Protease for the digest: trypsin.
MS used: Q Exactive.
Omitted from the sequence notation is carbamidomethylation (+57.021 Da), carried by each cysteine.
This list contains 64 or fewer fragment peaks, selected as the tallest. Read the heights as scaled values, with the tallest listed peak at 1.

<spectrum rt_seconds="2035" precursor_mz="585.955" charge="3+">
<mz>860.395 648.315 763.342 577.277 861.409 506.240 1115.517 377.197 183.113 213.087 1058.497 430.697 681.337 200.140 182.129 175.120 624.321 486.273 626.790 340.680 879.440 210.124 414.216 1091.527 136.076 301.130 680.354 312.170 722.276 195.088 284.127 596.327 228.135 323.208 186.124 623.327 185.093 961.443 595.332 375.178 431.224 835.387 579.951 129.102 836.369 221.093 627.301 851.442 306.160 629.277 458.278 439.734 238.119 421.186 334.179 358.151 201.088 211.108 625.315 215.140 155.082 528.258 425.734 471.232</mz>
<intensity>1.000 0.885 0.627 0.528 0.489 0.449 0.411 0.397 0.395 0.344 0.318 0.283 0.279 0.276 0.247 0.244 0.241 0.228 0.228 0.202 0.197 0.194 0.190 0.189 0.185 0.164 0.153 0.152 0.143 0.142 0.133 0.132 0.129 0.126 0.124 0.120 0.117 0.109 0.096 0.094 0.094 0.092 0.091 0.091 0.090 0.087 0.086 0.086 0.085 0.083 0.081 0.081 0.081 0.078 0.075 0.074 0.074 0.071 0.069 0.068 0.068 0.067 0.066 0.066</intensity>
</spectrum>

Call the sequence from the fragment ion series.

The 3+ precursor ion, m/z 585.955, has neutral mass 1754.843 Da.

y series from the C-terminal end, starting value H2O + H+ (19.018):
y1 175.120: +156.102 = R
y2 306.160: +131.040 = M
y3 377.197: +71.037 = A
y4 506.240: +129.043 = E
y5 577.277: +71.037 = A
y6 648.315: +71.038 = A
y7 763.342: +115.027 = D
y8 860.395: +97.053 = P
y9 961.443: +101.048 = T
y10 1058.497: +97.054 = P
y11 1115.517: +57.020 = G
Whole peptide (MH+) minus the last y ion: 640.33 = residues left unassigned

Reading, N- to C-terminus: {640.33}GPTPDAAEAMR (unresolved stretches are given as masses).

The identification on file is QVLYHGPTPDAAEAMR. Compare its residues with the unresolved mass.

640.33: QVLYH, 640.333 by calculation
The peptide's calculated mass is 1754.841 Da.

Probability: 0.99
Annotated peaks: imm. Y = 136.076, internal GP = 155.082, y1 = 175.120, internal PD-CO = 185.093, internal HG = 195.088, a2 = 200.140, internal AE = 201.088, b2-H2O = 210.124, b2-NH3 = 211.108, internal PD = 213.087, b2 = 228.135, internal PDA = 284.127, internal YH = 301.130, y2 = 306.160, b5-H2O^2 = 312.170, b3-H2O = 323.208, b6-H2O^2 = 340.680, internal YHG = 358.151, y3 = 377.197, internal LYH = 414.216, y8^2 = 430.697, b8-H2O^2 = 439.734, b4-H2O = 486.273, y4 = 506.240, y5 = 577.277, p-H2O^3 = 579.951, b5-H2O = 623.327, b5-NH3 = 624.321, y12^2 = 626.790, y6 = 648.315, b6-H2O = 680.354, b6-NH3 = 681.337, y7 = 763.342, y8 = 860.395, b8-NH3 = 879.440, y9 = 961.443, y10 = 1058.497, b10-NH3 = 1091.527, y11 = 1115.517